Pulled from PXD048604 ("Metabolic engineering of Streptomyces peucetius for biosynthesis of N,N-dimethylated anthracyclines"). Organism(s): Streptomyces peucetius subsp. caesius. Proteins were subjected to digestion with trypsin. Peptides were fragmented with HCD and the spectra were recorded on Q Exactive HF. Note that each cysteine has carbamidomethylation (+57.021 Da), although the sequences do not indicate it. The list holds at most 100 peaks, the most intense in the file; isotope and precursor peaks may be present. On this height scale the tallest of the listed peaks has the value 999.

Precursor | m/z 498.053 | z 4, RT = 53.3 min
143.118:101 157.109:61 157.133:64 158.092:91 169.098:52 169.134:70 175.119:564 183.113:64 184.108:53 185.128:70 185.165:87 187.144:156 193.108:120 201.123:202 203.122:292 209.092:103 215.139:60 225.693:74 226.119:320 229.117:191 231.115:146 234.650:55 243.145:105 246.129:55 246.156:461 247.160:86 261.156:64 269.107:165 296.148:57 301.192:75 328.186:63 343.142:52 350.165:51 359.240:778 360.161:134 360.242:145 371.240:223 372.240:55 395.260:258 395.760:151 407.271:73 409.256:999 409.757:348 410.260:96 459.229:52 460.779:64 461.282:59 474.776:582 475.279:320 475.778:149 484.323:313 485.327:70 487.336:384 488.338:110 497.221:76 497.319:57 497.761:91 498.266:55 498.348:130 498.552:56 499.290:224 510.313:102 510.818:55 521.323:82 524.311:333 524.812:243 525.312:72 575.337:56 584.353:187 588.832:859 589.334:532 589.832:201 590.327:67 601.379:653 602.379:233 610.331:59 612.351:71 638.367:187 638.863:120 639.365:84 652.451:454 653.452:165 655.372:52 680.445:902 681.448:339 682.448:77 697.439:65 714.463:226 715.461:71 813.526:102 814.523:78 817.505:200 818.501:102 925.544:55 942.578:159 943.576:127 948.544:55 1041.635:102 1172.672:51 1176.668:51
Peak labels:
157.109: y1-H2O
157.133: internal LA-CO
158.092: y1-NH3
175.119: y1
185.128: internal LA
187.144: a2
201.123: internal VE-CO
203.122: internal MV-CO
215.139: b2
229.117: internal VE
231.115: internal MV
243.145: internal NK
246.156: y2
247.160: y2 M+1
269.107: internal HM
301.192: y5(2+)
328.186: internal VEV
359.240: y3
360.161: internal MVE
360.242: y3 M+1
371.240: b3
372.240: b3 M+1
407.271: y7(2+)
409.256: b7(2+)
409.757: b7(2+) M+1
410.260: b7(2+) M+2
459.229: internal MVEV
474.776: b8(2+)
475.279: b8(2+) M+1
475.778: b8(2+) M+2
484.323: b4
485.327: b4 M+1
487.336: y4
488.338: y4 M+1
497.221: internal HMVE
521.323: y9(2+)
524.311: b9(2+)
524.812: b9(2+) M+1
525.312: b9(2+) M+2
584.353: y5-NH3
588.832: b10(2+)
589.334: b10(2+) M+1
589.832: b10(2+) M+2
601.379: y5
602.379: y5 M+1
638.367: b11(2+)
638.863: b11(2+) M+1
639.365: b11(2+) M+2
652.451: a6
653.452: a6 M+1
655.372: y11(2+)
680.445: b6
681.448: b6 M+1
682.448: b6 M+2
697.439: y6-NH3
714.463: y6
715.461: y6 M+1
813.526: y7
814.523: y7 M+1
817.505: b7
818.501: b7 M+1
925.544: y8-NH3
942.578: y8
943.576: y8 M+1
948.544: b8
1041.635: y9
1172.672: y10
1176.668: b10
Candidate: TIRIPVHMVEVINKLAR - very strong
PTMs: none; Intensity explained: 84%; Backbone bonds with an ion: 14 of 16; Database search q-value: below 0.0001; Source protein: RNA polymerase sigma factor SigA (sigA, A0ABY6ID11); Location: 355-371; Species: Streptomyces peucetius; Measured neutral mass: 1988.183 Da; Order not fixed by the main ion series: T1-I2, P5-V6